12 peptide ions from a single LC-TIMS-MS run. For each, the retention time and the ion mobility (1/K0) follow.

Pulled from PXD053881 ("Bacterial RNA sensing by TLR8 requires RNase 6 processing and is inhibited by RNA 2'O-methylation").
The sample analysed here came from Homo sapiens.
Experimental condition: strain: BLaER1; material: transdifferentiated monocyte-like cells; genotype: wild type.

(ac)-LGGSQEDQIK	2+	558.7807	16.5	0.878
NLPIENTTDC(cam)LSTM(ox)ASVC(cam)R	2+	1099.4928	58.4	1.180
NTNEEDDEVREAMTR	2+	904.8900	25.7	1.087
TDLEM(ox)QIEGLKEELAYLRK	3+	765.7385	84.6	0.999
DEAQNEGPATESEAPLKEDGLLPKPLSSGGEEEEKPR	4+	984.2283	57.2	1.127
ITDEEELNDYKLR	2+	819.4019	38.6	1.078
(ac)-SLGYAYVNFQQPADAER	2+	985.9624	71.8	1.144
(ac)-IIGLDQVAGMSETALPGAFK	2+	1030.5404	91.8	1.179
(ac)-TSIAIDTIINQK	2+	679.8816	73.4	0.965
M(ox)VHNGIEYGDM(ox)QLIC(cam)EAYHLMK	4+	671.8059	76.7	0.923
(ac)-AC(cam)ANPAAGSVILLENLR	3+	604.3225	83.7	0.950
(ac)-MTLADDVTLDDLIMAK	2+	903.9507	91.4	1.118